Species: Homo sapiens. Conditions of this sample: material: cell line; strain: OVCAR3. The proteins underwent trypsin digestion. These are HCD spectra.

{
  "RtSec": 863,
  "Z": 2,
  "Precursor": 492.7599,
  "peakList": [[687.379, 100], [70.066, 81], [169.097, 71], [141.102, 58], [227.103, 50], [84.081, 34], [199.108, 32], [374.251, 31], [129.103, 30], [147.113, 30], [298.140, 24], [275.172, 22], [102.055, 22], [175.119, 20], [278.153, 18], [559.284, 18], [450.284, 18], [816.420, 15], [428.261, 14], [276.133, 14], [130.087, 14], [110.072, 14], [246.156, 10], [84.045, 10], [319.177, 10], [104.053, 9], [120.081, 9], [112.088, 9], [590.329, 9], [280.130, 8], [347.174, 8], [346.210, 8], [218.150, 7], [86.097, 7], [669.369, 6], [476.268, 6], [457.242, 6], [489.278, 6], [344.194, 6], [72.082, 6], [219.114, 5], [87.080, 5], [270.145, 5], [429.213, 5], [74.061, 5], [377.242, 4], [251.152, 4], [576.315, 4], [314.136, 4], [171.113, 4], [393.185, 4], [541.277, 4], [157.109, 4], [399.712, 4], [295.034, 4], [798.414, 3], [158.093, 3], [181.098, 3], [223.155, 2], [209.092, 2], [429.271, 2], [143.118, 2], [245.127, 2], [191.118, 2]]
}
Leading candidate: APEPTDARK (99%)
Modifications: none
Formula: C41H69N13O15
Monoisotopic mass: 983.5036 Da
Bonds covered: 7 of 8
Protein: 17S U2 SnRNP complex component HTATSF1 (HTATSF1, O43719)
Position in protein: 105-113
Fragment assignments: 70.066 = imm(P), 74.061 = imm(T), 84.045 = imm(E-18), 84.081 = imm(K-17), 102.055 = imm(E), 112.088 = imm(R-17), 129.103 = y1-18, 130.087 = y1-17, 141.102 = a2, 147.113 = y1, 169.097 = b2, 171.113 = internal PT-28, 181.098 = internal PT-18, 199.108 = internal PT, 209.092 = internal PE-18, 227.103 = internal PE, 270.145 = a3, 280.130 = b3-18, 298.140 = b3, 314.136 = internal PTD, 344.194 = y6(2+), 374.251 = y3, 399.712 = y7-18(2+), 457.242 = y8(2+), 489.278 = y4, 541.277 = internal PTDAR, 590.329 = y5, 669.369 = y6-18, 687.379 = y6, 798.414 = y7-18, 816.420 = y7